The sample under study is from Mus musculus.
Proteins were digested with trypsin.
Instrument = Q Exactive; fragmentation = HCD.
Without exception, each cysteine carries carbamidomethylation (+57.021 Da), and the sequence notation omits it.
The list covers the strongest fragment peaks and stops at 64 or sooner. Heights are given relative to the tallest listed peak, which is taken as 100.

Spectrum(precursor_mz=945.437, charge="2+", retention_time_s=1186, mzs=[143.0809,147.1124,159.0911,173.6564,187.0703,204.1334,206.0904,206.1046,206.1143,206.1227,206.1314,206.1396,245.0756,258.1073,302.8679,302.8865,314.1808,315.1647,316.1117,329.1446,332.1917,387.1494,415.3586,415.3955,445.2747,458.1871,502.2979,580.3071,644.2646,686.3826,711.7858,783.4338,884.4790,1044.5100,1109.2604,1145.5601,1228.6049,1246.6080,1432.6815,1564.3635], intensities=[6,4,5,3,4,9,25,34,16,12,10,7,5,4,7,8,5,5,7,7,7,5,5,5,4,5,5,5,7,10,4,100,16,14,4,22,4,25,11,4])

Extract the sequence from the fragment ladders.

Precursor neutral mass is 1888.859 Da (m/z 945.437, charge state 2+).

Reading the y ions from the C-terminus, with water plus a proton (19.018) as the start:
y1 147.1124: +128.0946 = K
y2 204.1334: +57.0210 = G
y3 332.1917: +128.0583 = Q
y4 445.2747: +113.0830 = L/I
y5 502.2979: +57.0232 = G
y7 686.3826: +184.0847 = maybe P + S; order not shown
y8 783.4338: +97.0512 = P
y9 884.4790: +101.0452 = T
y10 1044.5100: +160.0310 = C(+57.02)
y11 1145.5601: +101.0501 = T
y12 1246.6080: +101.0479 = T
y13 1432.6815: +186.0735 = W
Gap from the last y ion to MH+: 457.19 = a gap that this step does not resolve

b series, reading in from the N-terminus, initial value a proton (1.007):
b2 143.0809: +142.0736 = maybe A + A
b(n) 329.1446: +186.0637 = maybe W, or A + D, or E + G; order not shown
b(n) 458.1871: +129.0425 = E
b(n) 644.2646: +186.0775 = W

Result: [142.0736 Da][186.0637 Da]EWTTCTP[184.0847 Da]GLQGK, incomplete where a mass is shown. Read L as L or I.

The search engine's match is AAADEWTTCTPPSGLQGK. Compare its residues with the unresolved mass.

AA weighs 142.074, for the gap of 142.0736.
AD weighs 186.064, for the gap of 186.0637.
PS weighs 184.085, for the gap of 184.0847.
The peptide's calculated mass is 1888.863 Da.

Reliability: 0.99
Explained peaks: 143.0809 is b2; 147.1124 is y1; 159.0911 is immonium W; 187.0703 is internal AD; 204.1334 is y2; 245.0756 is internal DE; 258.1073 is internal AAD; 314.1808 is y3-H2O; 315.1647 is y3-NH3; 316.1117 is internal ADE; 329.1446 is b4; 332.1917 is y3; 387.1494 is internal AADE; 445.2747 is y4; 458.1871 is b5; 502.2979 is y5; 580.3071 is internal PPSGLQ; 644.2646 is b6; 686.3826 is y7; 783.4338 is y8; 884.4790 is y9; 1044.5100 is y10; 1145.5601 is y11; 1228.6049 is y12-H2O; 1246.6080 is y12; 1432.6815 is y13